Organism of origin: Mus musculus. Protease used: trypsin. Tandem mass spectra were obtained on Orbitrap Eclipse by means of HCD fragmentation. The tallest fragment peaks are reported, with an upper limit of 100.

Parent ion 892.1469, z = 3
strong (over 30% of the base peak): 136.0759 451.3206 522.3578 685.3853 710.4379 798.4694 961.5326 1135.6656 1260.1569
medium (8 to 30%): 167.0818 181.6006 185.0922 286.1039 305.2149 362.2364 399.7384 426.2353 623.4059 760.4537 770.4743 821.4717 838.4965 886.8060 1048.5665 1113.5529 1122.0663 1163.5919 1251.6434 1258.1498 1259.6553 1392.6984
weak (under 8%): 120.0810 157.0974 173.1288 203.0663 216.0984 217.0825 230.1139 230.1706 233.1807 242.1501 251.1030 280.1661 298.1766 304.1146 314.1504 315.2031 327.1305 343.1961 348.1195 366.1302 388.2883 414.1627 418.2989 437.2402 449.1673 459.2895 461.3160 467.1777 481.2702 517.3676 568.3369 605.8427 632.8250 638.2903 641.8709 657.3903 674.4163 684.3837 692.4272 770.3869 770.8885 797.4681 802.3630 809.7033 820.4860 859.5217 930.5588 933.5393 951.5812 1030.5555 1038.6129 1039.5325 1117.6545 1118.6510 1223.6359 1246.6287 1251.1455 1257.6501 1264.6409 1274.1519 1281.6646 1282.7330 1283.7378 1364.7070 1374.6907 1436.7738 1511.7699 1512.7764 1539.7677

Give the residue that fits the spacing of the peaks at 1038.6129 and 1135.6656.
Delta = 97.0527; match: proline (P) (residue mass 97.0528).

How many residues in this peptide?
The peptide has 19 residues.

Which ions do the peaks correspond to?
451.3206,y1
522.3578,y2
623.4059,y3
710.4379,y4
838.4965,y5
951.5812,y6
1038.6129,y7
1135.6656,y8
568.3369,y8²⁺
1282.7330,y9
641.8709,y9²⁺
362.2364,b1
459.2895,b2
685.3853,b4
798.4694,b5
961.5326,b6
1048.5665,b7
1163.5919,b8
1264.6409,b9
1392.6984,b10
1539.7677,b11
692.4272,y4-H2O
820.4860,y5-H2O
821.4717,y5-NH3
1117.6545,y8-H2O
1030.5555,b7-H2O
1246.6287,b9-H2O
1374.6907,b10-H2O
657.3903,a4
770.4743,a5
933.5393,a6
1364.7070,a10
1511.7699,a11
157.0974,internal PS-CO
167.0818,internal PS-H2O
185.0922,internal PS
203.0663,internal SD
216.0984,internal QS
217.0825,internal DT
230.1139,internal TQ
242.1501,internal LQ
251.1030,internal YS
280.1661,internal PSL-H2O
286.1039,internal SDT-H2O
298.1766,internal PSL
304.1146,internal SDT
348.1195,internal YSD-H2O
366.1302,internal YSD
426.2353,internal PSLQ
437.2402,internal PPEI
467.1777,internal YSDT
120.0810,immonium F
136.0759,immonium Y
305.2149,tag ion
1118.6510,y8-H2O M+1
1283.7378,y9 M+1
1512.7764,a11 M+1

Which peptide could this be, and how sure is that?
[TMTpro]-GPPEIYSDTQFPSLQSTAK[TMTpro]
Est. probability: 0.99
Other contenders: none close

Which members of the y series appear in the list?
y1, y2, y3, y4, y5, y6, y7, y8 and y9.

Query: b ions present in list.
b1, b2, b4, b5, b6, b7, b8, b9, b10 and b11.

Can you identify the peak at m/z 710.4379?
m/z 710.4379 is assigned as y4, that is, the last 4 residues (STAK), charge 1+.

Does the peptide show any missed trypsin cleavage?
None were missed.